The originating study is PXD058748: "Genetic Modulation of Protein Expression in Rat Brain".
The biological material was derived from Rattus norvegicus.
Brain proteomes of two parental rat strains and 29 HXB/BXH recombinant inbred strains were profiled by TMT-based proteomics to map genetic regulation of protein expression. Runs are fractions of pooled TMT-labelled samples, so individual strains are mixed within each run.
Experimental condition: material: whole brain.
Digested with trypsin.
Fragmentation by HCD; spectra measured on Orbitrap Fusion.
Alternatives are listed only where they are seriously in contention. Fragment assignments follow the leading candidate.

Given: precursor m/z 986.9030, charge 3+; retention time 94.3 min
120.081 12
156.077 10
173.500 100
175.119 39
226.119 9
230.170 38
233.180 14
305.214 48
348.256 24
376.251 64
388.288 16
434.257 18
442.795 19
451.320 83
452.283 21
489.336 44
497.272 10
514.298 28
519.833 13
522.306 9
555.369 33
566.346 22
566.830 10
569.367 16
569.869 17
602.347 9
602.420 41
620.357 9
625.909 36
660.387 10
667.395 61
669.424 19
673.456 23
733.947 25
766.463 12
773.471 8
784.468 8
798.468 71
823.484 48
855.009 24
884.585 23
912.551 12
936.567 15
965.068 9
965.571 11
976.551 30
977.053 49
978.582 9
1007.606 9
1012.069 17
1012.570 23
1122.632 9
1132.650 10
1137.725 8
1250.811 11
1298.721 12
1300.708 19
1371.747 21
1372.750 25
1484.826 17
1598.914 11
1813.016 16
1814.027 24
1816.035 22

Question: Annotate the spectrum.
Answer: 451.32 y1 +K(tmtpro), 566.35 y2 +D, 667.40 y3 +T, 766.46 y4 +V, 823.48 y5 +G, 936.57 y6 +L, 1007.61 y7 +A, 1122.63 y8 +D, 452.28 b1 +(tmtpro)-F, 884.59 b2 +K(tmtpro), 442.80 b2++, 519.83 b4++ +PG, 1137.73 b5 +V, 569.37 b5++, 1250.81 b6 +I, 625.91 b6++, 669.42 b7++ +S, 733.95 b8++ +E, 798.47 b9++ +E, 855.01 b10++ +L, 976.55 b12++ +QD, 1012.07 b13++ +A, 120.08 Imm-F, 305.21 intact tag, 569.87 b5++ iso1, 977.05 b12++ iso1, 1012.57 b13++ iso1

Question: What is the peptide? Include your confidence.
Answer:
1. (tmtpro)-FK(tmtpro)PGVISEELQDALGVTDK(tmtpro), probability 0.99

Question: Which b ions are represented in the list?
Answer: b1, b2, b4, b5, b6, b7, b8, b9, b10, b12 and b13.

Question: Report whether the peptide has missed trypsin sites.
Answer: No missed sites.

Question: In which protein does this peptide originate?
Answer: Zinc finger CCHC domain-containing protein 8 (Zcchc8, D3ZUL8), residues 288 to 306 (not unique: other genes encoding it, 1).

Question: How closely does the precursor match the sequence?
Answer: We calculate m/z 986.9038, so the error is -0.8 ppm.